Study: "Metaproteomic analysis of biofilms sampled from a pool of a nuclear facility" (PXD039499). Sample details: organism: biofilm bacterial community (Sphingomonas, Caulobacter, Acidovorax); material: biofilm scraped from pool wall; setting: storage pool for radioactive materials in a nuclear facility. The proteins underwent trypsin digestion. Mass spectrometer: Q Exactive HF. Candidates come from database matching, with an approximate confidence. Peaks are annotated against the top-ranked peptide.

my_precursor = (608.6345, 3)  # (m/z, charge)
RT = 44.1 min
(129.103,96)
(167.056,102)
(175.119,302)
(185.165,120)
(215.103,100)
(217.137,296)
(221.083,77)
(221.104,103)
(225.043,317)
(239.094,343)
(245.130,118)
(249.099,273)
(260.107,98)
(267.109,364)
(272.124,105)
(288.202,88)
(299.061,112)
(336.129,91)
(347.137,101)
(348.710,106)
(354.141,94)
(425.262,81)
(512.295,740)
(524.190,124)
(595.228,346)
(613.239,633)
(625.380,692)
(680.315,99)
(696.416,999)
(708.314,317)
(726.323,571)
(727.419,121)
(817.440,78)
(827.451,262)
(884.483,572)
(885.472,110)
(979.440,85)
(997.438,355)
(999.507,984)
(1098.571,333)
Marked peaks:
mz,ion
175.119,y1
215.103,VD internal
249.099,b2-H2O
260.107,MGA internal
267.109,b2
272.124,VDG internal
288.202,y2
336.129,b3-H2O
347.137,SMGA internal
348.710,y6(2+)
354.141,b3
425.262,y3
512.295,y4
524.190,b5-H2O
595.228,b6-H2O
613.239,b6
625.380,y5
696.416,y6
708.314,b7-H2O
726.323,b7
827.451,y7
884.483,y8
979.440,b10-H2O
997.438,b10
999.507,y9
1098.571,y10
Match: EHSMGAIVDGMALSHLR [near certain]
Mods: none | Theoretical neutral mass: 1822.8818 Da | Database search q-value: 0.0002 | Measured neutral mass: 1822.882 Da | Order not fixed by the main ion series: E1-H2, M4-A6